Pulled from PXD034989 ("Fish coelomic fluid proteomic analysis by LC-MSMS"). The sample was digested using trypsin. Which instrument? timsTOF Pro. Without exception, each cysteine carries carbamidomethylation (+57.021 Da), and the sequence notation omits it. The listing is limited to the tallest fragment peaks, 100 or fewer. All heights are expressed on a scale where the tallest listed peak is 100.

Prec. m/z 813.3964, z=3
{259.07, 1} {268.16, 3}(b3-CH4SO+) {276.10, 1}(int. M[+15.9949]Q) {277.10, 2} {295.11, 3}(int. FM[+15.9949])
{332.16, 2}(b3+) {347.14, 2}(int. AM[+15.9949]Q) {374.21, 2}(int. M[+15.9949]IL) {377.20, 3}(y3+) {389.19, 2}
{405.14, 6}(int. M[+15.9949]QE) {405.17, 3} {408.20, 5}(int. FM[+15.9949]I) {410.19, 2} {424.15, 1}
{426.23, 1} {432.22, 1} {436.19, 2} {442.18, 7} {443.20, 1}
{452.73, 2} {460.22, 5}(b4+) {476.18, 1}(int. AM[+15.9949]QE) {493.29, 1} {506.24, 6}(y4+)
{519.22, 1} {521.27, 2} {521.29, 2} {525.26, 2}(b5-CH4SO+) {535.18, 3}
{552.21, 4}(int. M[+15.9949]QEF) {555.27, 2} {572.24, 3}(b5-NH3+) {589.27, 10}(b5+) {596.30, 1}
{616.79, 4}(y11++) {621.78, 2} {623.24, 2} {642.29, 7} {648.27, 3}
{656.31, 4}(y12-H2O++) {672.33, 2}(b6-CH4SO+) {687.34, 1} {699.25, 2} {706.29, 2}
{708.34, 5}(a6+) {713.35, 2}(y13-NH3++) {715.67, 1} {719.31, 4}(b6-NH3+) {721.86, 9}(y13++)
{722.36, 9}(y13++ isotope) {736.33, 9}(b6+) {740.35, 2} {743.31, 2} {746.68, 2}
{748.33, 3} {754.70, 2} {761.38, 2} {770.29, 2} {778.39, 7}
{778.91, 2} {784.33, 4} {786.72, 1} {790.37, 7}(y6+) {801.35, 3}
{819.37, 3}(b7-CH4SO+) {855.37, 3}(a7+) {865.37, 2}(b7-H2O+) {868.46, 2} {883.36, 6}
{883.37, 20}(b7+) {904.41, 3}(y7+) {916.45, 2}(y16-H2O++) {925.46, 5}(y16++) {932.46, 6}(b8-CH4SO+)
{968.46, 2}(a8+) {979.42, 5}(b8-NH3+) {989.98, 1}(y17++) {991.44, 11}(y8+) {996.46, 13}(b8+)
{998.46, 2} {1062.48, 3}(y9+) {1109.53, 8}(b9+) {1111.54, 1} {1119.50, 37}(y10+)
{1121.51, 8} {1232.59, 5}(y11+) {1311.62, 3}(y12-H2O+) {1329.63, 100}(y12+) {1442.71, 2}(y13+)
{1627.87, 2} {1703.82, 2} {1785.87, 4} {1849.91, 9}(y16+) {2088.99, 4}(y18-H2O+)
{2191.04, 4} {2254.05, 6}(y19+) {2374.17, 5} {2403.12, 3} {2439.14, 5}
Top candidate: LAM[+15.9949]QEFM[+15.9949]ILPIGASNFHEAMR, probability 99%
Modifications: oxidation on M3 and oxidation on M7
Formula: C107H168N28O31S3
Theoretical neutral mass: 2437.1592 Da
Matched intensity: 73%
Bond coverage: 16 of 20
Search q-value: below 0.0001
Measured neutral mass: 2437.167 Da